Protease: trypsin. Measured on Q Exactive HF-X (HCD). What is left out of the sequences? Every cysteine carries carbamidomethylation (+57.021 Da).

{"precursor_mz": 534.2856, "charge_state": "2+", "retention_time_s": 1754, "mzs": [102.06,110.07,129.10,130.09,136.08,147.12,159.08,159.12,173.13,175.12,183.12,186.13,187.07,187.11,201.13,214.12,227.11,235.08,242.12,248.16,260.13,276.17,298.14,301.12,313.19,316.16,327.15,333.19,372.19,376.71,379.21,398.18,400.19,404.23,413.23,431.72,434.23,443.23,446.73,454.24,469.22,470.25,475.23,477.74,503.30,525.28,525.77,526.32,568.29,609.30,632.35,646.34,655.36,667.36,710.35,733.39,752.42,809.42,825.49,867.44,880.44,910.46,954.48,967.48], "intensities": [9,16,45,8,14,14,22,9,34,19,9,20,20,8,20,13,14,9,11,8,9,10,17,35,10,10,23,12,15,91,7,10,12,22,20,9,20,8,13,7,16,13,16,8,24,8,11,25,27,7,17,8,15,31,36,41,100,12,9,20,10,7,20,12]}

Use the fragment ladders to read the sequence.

The neutral mass is 1066.557 Da for the 2+ precursor at m/z 534.2856.

Here is the y series, read from the C-terminus and starting from water plus a proton (19.018):
y1 175.12: +156.10 = R
y2 276.17: +101.05 = T
y3 413.23: +137.06 = H
y4 526.32: +113.09 = L/I
y5 655.36: +129.04 = E
y6 752.42: +97.06 = P
y7 867.44: +115.02 = D
y8 954.48: +87.04 = S
Subtract the last y ion from the whole peptide (MH+): 113.08 = L/I

Reading the b ions from the N-terminus, with a proton (1.007) as the start:
b2 201.13: +200.12 = a mass that would fit L/I + S, or T + V
b3 316.16: +115.03 = D

With a calculated mass of 1066.541 Da, LSDPEIHTR is the matched peptide. The steps do not tell L from I, so the letters chosen there are not shown by the ladders.

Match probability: 99%
Peak identities:
- 175.12: y(1)
- 276.17: y(2)
- 413.23: y(3)
- 526.32: y(4)
- 655.36: y(5)
- 752.42: y(6)
- 376.71: y(6)^2
- 867.44: y(7)
- 434.23: y(7)^2
- 954.48: y(8)
- 477.74: y(8)^2
- 201.13: b(2)
- 316.16: b(3)
- 183.12: b(2)-H2O
- 298.14: b(3)-H2O
- 173.13: a(2)
- 525.28: precursor-H2O^2
- 525.77: precursor-NH3^2
- 227.11: int PE
- 102.06: immonium E
- 110.07: immonium H
Apparently also in the isolation window: VSM[Oxidation]TEVAGTR/2 at m/z 533.77, with b(2) 187.11, y(3) 333.19, y(4) 404.23, y(5) 503.30, y(6) 632.35, y(7) 733.39, y(8) 880.44